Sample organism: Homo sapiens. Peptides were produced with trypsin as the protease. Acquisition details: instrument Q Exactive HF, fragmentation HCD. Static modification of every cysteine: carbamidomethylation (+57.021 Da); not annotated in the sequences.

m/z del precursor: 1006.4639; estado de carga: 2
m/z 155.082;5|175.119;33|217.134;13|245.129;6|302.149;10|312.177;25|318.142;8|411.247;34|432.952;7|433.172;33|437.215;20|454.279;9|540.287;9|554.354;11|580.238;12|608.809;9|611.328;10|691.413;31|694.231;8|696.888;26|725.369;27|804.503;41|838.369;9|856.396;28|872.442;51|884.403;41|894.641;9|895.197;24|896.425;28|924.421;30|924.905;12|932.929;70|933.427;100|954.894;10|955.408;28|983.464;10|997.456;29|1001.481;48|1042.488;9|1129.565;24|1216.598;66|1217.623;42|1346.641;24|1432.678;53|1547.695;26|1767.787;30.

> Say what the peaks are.
175.12: y1 +R, 312.18: y2 +H, 411.25: y3 +V, 540.29: y4 +E, 611.33: y5 +A, 725.37: y6 +N, 872.44: y7 +F, 1001.48: y8 +E, 1129.57: y9 +K, 1216.60: y10 +S, 608.81: y10(2+), 1432.68: y12 +SE, 1547.70: y13 +D, 1767.79: y15 +GY, 884.40: y15(2+), 932.93: y16(2+) +P, 245.13: b2 +FP, 302.15: b3 +G, 580.24: b5 +YD, 983.46: y8-18, 924.42: y16-17(2+), 217.13: a2, 997.46: prec-18(2+), 155.08: internal PG, 318.14: internal PGY, 433.17: internal PGYD, 437.22: internal AEVH, 933.43: y16(2+) isotope

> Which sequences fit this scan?
FPGYDSESKEFNAEVHR
Confidence: confident, 99%

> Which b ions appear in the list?
b2, b3 and b5.

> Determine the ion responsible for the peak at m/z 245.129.
At m/z 245.129 the ion is b2, which denotes the first 2 residues (FP), charge 1+.